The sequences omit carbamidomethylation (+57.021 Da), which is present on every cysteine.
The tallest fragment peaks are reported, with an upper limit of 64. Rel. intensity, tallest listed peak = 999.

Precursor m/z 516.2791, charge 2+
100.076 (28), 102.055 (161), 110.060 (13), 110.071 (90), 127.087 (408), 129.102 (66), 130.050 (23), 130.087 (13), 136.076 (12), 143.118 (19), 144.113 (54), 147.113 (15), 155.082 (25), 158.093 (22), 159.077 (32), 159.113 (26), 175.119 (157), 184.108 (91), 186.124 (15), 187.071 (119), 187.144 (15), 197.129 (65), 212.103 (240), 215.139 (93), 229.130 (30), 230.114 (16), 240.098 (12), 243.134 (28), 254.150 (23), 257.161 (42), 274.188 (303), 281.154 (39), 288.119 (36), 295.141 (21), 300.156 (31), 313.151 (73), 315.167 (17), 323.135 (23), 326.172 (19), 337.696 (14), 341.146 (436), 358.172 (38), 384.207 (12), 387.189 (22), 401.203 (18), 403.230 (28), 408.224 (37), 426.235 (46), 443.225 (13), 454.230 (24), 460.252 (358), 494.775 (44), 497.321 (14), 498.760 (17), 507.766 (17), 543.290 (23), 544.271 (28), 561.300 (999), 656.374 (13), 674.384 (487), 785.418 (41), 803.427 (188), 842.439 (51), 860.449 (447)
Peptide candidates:
#1 [Carbamyl]-KGEITGEVR	tentative
#2 [Carbamyl]-KGELTGEVR	tentative
These differ only by I and L, which have the same mass.
Annotation under the best match:
102.055 → E immonium
144.113 → a1
158.093 → y1-NH3
159.077 → TG internal
175.119 → y1
187.071 → GE internal
187.144 → IT-CO internal
197.129 → IT-H2O internal
212.103 → b2-NH3
215.139 → IT internal
229.130 → b2
243.134 → EI internal
257.161 → y2-NH3
274.188 → y2
281.154 → y5 2+
288.119 → TGE internal
300.156 → GEI internal
315.167 → b6 2+
337.696 → y6 2+
341.146 → b3-NH3
358.172 → b3
387.189 → TGEV internal
401.203 → GEIT internal
403.230 → y3
443.225 → y4-NH3
454.230 → b4-NH3
460.252 → y4
507.766 → p-NH3 2+
543.290 → y5-H2O
544.271 → y5-NH3
561.300 → y5
656.374 → y6-H2O
674.384 → y6
785.418 → y7-H2O
803.427 → y7
842.439 → y8-H2O
860.449 → y8

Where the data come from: Taxon: Homo sapiens. Proteins were subjected to digestion with trypsin. Acquired with HCD fragmentation.